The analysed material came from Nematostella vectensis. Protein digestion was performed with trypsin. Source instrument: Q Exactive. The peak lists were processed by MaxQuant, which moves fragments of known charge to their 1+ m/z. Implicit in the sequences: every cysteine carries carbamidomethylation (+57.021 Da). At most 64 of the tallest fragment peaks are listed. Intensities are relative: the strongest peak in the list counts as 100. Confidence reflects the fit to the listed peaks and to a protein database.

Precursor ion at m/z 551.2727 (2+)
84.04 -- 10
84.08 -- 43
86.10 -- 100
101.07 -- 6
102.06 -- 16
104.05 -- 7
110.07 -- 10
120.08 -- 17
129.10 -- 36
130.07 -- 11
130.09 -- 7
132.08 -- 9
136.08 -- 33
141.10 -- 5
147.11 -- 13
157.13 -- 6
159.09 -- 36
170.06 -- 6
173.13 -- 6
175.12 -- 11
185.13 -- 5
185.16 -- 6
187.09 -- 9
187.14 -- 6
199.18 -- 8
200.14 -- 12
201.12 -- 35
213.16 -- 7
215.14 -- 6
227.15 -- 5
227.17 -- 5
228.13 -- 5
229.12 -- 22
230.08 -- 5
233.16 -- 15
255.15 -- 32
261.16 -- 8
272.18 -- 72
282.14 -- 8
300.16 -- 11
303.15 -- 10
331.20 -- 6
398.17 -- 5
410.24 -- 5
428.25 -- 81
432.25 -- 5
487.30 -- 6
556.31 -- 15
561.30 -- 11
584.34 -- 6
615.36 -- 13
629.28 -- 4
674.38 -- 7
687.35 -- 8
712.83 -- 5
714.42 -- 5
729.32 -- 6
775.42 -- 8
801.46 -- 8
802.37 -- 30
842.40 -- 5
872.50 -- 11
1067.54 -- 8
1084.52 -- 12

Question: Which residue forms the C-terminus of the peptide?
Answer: It is lysine (K).

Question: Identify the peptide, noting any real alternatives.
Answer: WIDMGAPPSK - 0.99

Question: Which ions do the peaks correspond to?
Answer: 86.10 -> L/I immonium, 428.25 -> y4, 272.18 -> a2, 84.08 -> K-NH3 immonium, 129.10 -> y1-H2O, 159.09 -> W immonium, 802.37 -> y8, 556.31 -> y6, 147.11 -> y1, 687.35 -> y7, 282.14 -> internal PPS, 130.09 -> y1-NH3, 104.05 -> M immonium, 331.20 -> y3, 410.24 -> y4-H2O

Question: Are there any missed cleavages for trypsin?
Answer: Zero missed sites.

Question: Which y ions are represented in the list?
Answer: y1, y3, y4, y6, y7 and y8.

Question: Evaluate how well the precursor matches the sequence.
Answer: The theoretical value, m/z 551.2735, yields a relative error of -1.5 ppm.

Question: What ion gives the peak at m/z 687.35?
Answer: For m/z 687.35, the assignment is y7: the last 7 residues (MGAPPSK), charge 1+.